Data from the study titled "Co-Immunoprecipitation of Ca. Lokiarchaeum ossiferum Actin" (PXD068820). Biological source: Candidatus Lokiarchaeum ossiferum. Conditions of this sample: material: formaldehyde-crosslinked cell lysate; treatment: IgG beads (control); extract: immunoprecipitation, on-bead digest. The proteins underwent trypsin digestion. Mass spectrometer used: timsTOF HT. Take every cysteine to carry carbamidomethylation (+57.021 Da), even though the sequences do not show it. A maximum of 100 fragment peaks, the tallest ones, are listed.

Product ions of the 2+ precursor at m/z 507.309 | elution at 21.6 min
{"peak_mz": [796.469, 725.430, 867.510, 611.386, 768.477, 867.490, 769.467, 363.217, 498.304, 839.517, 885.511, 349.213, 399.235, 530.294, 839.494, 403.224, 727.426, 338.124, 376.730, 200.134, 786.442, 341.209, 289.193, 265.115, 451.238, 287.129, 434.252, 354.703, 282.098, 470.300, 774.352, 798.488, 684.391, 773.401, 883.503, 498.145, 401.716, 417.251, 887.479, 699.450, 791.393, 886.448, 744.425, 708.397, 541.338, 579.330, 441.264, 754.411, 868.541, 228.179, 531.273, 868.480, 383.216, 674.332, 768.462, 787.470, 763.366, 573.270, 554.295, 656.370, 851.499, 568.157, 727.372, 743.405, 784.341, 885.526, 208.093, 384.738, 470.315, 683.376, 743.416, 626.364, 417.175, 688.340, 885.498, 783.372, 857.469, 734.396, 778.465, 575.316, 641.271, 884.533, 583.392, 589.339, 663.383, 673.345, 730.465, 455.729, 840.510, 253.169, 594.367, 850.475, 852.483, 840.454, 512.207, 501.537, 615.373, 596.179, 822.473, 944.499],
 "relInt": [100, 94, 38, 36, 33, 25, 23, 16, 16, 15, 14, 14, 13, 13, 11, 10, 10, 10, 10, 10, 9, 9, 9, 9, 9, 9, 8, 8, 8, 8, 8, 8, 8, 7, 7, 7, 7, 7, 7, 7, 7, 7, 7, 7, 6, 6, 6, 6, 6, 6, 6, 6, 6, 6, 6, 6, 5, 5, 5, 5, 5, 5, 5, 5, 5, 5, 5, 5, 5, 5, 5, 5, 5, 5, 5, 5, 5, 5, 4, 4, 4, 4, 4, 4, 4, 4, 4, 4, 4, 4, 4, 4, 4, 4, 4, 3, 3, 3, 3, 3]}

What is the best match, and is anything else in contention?
1) IREVLNAAK - very strong

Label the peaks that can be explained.
796.469 (b7); 725.430 (b6); 867.510 (b8); 611.386 (b5); 768.477 (a7); 363.217 (b6^2); 498.304 (b4); 399.235 (b3); 403.224 (y4); 434.252 (b8^2); 354.703 (b6-NH3^2); 883.503 (y8-NH3); 744.425 (y7); 708.397 (b6-NH3); 778.465 (b7-H2O); 583.392 (a5); 253.169 (b2-NH3); 594.367 (b5-NH3); 850.475 (b8-NH3); 615.373 (y6)

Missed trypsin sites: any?
Cleavage was missed after R2, for a total of 1.

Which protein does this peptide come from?
Uncharacterized protein (NEF87_004594, A0ABY6HXQ7), residues 152 to 160.

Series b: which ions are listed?
b3, b4, b5, b6, b7 and b8.

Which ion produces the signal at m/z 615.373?
Ion: y6. m/z: 615.373. Corresponds to the last 6 residues (VLNAAK), charge 1+.